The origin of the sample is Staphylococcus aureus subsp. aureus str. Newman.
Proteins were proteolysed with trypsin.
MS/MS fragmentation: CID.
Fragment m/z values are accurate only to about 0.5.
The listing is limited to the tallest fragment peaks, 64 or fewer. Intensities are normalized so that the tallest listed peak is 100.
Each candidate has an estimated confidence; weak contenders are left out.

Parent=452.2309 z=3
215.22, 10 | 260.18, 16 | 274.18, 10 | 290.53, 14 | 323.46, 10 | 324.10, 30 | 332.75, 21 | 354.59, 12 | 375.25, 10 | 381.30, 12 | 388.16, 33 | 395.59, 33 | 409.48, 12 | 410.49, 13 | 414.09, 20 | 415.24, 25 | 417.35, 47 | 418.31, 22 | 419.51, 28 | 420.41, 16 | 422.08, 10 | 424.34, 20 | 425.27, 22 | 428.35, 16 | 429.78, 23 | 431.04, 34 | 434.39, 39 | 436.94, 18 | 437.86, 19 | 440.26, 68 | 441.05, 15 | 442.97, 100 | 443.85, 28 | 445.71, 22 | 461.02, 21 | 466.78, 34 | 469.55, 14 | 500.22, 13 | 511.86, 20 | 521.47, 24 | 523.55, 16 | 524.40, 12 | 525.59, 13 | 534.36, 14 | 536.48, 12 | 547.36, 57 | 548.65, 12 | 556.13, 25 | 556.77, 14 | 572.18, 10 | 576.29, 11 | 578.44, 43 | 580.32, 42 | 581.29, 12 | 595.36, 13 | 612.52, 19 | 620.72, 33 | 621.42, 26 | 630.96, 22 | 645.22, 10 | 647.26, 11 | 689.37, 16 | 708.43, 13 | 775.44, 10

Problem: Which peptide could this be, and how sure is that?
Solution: LRTEM[Oxidation]QYELR (confidence 99%)

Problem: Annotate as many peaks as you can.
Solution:
324.10	b5(2+)
388.16	b6(2+)
417.35	y3
428.35	y6(2+)
500.22	b4
534.36	b8(2+) or y8-H2O(2+)
580.32	y4
581.29	y4 M+1
621.42	y9(2+)
647.26	b5
708.43	y5
775.44	b6

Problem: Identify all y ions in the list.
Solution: y3, y4, y5, y6 and y9.